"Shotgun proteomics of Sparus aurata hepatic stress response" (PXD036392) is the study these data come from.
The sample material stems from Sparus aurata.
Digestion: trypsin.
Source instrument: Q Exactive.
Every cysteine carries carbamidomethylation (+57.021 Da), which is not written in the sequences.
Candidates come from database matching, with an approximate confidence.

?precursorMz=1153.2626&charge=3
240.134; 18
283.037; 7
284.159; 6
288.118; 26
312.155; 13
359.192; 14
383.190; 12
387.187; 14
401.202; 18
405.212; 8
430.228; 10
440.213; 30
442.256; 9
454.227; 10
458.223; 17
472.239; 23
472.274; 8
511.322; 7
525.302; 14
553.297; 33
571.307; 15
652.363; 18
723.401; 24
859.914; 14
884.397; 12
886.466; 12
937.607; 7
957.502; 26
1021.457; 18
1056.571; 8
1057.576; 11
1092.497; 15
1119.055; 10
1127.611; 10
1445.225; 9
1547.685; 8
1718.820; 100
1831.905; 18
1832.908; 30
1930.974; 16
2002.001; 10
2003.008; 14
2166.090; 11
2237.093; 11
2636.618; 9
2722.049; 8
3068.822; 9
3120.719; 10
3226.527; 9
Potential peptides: {"VSAEIAPDVQIVAYAVLPSETVIAHSADFSTEK": "85%"}
Modifications: none; Theoretical neutral mass: 3456.7664 Da; Precursor mass error: -0.1 ppm; Bond coverage: 9 of 32; Stretches of unproven order: V1-E4, I5-A6, P7-Y14, P18-I23, S26-K33
Explained peaks:
- b3-H2O, 240.134
- SAE internal, 288.118
- PDV internal, 312.155
- y3-H2O, 359.192
- APDV internal, 383.190
- b4, 387.187
- SAEI internal, 401.202
- VAYA internal, 405.212
- PDVQ internal, 440.213
- b6-H2O, 553.297
- b6, 571.307
- PDVQIV internal, 652.363
- y16 2+, 859.914
- y8, 884.397
- y9, 1021.457
- y10, 1092.497
- y16, 1718.820
- y17, 1831.905
- y17 isotope, 1832.908
- y18, 1930.974
- y19, 2002.001
- y19 isotope, 2003.008